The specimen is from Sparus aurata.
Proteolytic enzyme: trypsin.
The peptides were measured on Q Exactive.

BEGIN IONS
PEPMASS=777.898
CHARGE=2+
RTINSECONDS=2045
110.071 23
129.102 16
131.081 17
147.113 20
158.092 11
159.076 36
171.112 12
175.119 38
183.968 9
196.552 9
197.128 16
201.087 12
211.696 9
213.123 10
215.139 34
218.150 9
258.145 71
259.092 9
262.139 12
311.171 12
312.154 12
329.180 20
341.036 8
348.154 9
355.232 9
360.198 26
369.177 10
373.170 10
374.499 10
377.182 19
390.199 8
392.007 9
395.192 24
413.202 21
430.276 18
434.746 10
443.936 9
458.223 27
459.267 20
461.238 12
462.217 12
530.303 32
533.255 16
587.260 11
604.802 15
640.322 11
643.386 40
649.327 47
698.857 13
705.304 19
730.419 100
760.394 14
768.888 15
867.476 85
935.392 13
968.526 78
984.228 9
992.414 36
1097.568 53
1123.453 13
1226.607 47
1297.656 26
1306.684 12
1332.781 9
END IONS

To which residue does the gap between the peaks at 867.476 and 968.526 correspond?
For a gap of 101.050, the match is threonine (T), with residue mass 101.048.

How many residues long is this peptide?
Number of residues: 15.

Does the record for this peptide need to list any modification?
No modifications to list.

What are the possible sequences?
SAVAEETHSLAVNAR (prob. 99%)

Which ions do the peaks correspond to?
110.071: imm H
131.081: a2
158.092: y1-17
159.076: b2
171.112: internal-AV
175.119: y1
201.087: internal-AE
258.145: b3
259.092: internal-EE
311.171: b4-18
329.180: b4
360.198: y3
458.223: b5
459.267: y4
530.303: y5
587.260: b6
604.802: y11-18^2+
640.322: y12-18^2+
643.386: y6
649.327: y12^2+
698.857: y13^2+
730.419: y7
768.888: precursor-18^2+
867.476: y8
968.526: y9
1097.568: y10
1226.607: y11
1297.656: y12
Likely interfering peptide: ELSTMGTEGDAAEDK, 2+, precursor 777.33. Ions: y1 147.113, y2 262.139, y4 462.217, y5 533.255, y7 705.304, y9 935.392, y10 992.414, y11 1123.453